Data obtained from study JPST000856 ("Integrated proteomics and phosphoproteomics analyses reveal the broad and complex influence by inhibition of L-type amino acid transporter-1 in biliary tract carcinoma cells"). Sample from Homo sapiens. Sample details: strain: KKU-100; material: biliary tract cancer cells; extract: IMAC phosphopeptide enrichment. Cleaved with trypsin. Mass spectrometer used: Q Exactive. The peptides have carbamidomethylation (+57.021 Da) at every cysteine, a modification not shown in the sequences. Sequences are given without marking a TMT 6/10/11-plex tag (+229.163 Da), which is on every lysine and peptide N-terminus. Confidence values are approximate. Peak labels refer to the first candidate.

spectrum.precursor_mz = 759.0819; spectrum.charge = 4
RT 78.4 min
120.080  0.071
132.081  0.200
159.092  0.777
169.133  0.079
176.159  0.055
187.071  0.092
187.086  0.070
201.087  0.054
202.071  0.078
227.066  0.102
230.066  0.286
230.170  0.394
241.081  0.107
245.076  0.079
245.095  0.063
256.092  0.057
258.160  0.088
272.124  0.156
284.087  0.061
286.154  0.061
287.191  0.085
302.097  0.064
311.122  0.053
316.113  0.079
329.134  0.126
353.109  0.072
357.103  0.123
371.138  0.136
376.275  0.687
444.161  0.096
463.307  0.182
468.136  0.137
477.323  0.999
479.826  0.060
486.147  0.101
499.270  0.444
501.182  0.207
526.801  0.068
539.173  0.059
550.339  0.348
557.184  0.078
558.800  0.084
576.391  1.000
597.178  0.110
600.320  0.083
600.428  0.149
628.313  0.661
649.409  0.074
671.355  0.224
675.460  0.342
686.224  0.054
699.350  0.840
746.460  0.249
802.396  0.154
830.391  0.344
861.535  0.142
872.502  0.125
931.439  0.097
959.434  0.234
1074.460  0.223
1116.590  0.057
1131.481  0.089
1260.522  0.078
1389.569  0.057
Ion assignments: 376.275 is y1 +K; 477.323 is y2 +T; 576.391 is y3 +V; 675.460 is y4 +V; 861.535 is y5 +W; 287.191 is b1 +G; 499.270 is b3 +PD; 628.313 is b4 +E; 699.350 is b5 +A; 830.391 is b6 +M; 959.434 is b7 +E; 1074.460 is b8 +D; 1131.481 is b9 +G; 1260.522 is b10 +E; 1389.569 is b11 +E; 931.439 is y15-98^2; 600.320 is a4; 671.355 is a5; 802.396 is a6; 187.071 is internal GE; 201.087 is internal EA; 227.066 is internal DE-18; 245.076 is internal DE; 258.160 is internal WV-28; 284.087 is internal EDG-18; 286.154 is internal WV; 302.097 is internal EDG; 316.113 is internal DEA; 159.092 is imm(W); 230.170 is whole tag
Leading candidate: GPDEAMEDGEEGS[Phospho]DDEAEWVVTK (confidence 99%)
Mods: phosphorylation on S13
Chemical formula: C118[13C]8H192N27[15N]2O53PS
Calculated monoisotopic mass: 3032.2888 Da
Precursor error: +3.2 ppm
Explained intensity: 68%
Backbone bonds with an ion: 15 of 22
Observed mass: 3032.298 Da
Order taken from the database: P2-D3, G12-E18